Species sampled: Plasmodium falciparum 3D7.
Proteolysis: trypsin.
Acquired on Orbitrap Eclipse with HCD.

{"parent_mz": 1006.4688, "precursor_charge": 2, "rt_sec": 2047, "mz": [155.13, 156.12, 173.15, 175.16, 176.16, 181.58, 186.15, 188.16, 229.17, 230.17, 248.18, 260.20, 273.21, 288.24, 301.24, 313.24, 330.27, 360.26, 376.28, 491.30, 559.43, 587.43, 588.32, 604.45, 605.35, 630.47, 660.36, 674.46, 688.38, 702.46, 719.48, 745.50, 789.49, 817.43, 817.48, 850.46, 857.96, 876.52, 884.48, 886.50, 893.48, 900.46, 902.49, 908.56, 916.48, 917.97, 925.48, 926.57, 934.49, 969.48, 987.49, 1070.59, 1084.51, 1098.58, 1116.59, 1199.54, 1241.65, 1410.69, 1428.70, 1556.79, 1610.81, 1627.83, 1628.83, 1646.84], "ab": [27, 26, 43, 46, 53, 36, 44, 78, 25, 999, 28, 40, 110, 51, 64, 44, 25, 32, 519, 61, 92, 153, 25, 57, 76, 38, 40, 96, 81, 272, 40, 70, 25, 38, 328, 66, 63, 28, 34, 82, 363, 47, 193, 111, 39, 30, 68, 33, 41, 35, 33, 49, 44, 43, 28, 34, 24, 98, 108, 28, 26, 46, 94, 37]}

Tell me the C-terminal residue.
Lysine, K.

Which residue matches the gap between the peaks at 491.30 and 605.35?
Measured gap 114.05 versus residue mass 114.04: a match to asparagine (N).

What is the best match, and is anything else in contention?
#1 (tmt)-K(tmt)DDS(ph)M(ox)EM(ox)NDK(tmt) - confident, 99%

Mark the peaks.
376.28 (y1 +K(tmt)), 491.30 (y2 +D), 605.35 (y3 +N), 587.43 (b1 +(tmt)-K(tmt)), 702.46 (b2 +D), 817.48 (b3 +D), 588.32 (y3-NH3), 688.38 (y4-CH4SO), 817.43 (y5-CH4SO), 886.50 (b4-H3PO4), 559.43 (a1), 674.46 (a2), 789.49 (a3), 230.17 (intact tag)

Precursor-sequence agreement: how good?
Calculated m/z 1006.4697 implies an error of -0.9 ppm.